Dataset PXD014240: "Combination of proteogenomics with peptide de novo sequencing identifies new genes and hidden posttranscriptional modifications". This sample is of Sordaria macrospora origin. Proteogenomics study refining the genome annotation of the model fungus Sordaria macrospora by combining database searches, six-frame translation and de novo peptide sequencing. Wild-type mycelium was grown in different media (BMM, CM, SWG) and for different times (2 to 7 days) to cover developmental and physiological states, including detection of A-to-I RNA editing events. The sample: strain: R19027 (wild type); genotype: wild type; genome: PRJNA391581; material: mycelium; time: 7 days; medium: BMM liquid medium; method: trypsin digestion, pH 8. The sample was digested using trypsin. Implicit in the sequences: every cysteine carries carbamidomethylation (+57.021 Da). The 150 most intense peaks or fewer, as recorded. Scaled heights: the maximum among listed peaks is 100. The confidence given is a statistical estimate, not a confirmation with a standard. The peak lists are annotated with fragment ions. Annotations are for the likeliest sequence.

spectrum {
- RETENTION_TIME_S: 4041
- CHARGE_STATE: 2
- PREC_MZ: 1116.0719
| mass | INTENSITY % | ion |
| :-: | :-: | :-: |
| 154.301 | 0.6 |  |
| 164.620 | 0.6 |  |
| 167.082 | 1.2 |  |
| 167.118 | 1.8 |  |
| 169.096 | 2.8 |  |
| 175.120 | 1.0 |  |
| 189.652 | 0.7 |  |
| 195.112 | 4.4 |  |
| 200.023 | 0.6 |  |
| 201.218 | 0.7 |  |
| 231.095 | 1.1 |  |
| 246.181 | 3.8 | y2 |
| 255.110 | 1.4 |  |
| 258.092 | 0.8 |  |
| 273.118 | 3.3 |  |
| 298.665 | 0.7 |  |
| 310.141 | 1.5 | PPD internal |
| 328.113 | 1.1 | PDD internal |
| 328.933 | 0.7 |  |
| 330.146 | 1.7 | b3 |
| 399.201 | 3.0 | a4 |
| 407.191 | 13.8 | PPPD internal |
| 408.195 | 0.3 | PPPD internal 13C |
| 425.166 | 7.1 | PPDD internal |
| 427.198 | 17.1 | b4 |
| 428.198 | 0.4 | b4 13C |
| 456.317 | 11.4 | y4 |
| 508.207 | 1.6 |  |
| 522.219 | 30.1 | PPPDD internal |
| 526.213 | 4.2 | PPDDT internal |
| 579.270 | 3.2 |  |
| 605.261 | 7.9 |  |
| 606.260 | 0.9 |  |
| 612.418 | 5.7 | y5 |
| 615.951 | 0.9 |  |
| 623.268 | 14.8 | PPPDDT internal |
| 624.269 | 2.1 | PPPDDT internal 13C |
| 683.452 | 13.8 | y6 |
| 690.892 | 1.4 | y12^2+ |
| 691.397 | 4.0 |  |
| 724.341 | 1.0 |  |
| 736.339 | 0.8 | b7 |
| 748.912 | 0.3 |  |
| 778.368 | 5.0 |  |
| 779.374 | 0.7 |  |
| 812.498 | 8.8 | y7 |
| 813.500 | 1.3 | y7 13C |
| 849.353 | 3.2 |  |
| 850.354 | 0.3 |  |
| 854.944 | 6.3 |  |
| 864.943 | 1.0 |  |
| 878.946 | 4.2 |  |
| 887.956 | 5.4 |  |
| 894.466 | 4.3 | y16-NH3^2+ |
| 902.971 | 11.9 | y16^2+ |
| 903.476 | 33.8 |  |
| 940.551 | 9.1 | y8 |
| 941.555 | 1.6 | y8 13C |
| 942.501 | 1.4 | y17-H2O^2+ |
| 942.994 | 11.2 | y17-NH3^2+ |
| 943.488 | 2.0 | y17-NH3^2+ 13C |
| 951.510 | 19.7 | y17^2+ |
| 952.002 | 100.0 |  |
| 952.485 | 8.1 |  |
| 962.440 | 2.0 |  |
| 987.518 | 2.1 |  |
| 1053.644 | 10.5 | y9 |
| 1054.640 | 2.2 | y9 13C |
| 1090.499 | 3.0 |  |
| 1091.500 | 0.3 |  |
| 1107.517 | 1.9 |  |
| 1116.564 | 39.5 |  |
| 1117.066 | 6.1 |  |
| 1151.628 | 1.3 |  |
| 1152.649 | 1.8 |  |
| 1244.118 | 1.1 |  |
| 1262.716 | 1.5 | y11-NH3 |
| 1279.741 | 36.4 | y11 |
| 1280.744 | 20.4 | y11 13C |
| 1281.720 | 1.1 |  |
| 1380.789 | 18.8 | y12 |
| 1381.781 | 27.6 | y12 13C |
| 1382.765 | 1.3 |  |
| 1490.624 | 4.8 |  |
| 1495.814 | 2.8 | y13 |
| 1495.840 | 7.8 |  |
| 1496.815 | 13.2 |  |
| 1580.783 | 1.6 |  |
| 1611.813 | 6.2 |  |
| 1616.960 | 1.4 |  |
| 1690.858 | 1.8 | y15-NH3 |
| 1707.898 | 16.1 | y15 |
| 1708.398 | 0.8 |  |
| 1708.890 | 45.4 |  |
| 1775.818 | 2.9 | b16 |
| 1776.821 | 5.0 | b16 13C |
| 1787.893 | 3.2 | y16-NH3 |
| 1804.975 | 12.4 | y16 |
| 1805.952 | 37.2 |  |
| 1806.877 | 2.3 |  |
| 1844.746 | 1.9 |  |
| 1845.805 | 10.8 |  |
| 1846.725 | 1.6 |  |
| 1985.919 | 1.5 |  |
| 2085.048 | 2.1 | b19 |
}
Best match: (pyro)-QFAPPPDDTPELQEARPIVK - 0.99
PTMs: cyclisation to pyroglutamate on the N-terminus
Calculated mass: 2230.1270 Da
Precursor error: +1.0 ppm
Matched intensity: 47%
Bond coverage: 14 of 19
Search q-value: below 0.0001
Protein: Vacuolar protein sorting-associated protein 17 (SMACR_07366, A0A8S8ZS11)